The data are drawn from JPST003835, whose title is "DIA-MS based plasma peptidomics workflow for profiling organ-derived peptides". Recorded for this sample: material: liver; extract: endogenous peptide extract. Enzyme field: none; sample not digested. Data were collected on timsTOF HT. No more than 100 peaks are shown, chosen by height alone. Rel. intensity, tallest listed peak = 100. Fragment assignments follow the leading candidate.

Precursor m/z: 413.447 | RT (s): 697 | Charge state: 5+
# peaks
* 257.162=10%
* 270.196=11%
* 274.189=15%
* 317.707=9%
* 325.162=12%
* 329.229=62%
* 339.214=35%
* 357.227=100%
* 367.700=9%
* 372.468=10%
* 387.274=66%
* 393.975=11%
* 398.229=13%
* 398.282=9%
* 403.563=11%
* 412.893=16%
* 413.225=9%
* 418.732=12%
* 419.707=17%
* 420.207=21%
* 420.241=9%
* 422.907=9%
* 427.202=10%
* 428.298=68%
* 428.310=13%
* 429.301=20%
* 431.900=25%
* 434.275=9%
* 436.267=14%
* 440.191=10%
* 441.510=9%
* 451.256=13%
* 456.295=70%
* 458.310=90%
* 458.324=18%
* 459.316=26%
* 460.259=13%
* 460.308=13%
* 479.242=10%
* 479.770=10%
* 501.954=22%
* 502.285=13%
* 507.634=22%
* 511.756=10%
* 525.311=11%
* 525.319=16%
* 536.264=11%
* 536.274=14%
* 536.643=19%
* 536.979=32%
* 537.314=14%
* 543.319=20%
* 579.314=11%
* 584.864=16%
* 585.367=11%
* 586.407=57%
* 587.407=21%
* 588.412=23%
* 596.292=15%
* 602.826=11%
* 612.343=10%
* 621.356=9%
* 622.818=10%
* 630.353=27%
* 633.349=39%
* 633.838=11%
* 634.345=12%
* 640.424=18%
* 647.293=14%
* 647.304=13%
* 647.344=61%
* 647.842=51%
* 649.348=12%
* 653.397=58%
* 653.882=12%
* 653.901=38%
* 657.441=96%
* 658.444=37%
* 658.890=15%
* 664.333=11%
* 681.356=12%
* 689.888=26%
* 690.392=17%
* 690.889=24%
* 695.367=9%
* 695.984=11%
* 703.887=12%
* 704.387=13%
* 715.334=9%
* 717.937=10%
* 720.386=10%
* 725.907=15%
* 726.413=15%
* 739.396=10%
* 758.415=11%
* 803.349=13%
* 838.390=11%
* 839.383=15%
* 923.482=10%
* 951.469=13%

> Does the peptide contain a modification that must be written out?
No, there is none to report.

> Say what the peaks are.
b3	357.227
y6	657.441
y4	458.310
b4	456.295
a4	428.298
y3	387.274
y6++	329.229
b12++	647.344
y12++	653.397
y5	586.407
b12++ M+1	647.842
y12++ M+1	653.901
y6 M+1	658.444
b3-H2O	339.214
y15+++ M+1	536.979
b6	630.353
y4 M+1	459.316
b12+++	431.900
y14+++	507.634
y5 M+1	587.407
b5	543.319
a4 M+1	429.301
y15+++	536.643
y6-NH3	640.424
y11++	584.864
y2	274.189
y15+++ M+2	537.314
b13++ M+1	704.387
b13++	703.887
y11++ M+1	585.367
b5-H2O	525.311
b2	270.196
b7	758.415
b14++	739.396
int. SSQH	440.191
b6-H2O	612.343
y2-NH3	257.162
b13-NH3++	695.367

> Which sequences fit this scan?
RLSVSSQHRGQGIAKALVR
Estimated confidence: near certain
Not ruled out: none

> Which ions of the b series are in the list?
b2, b3, b4, b5, b6, b7, b12, b13 and b14.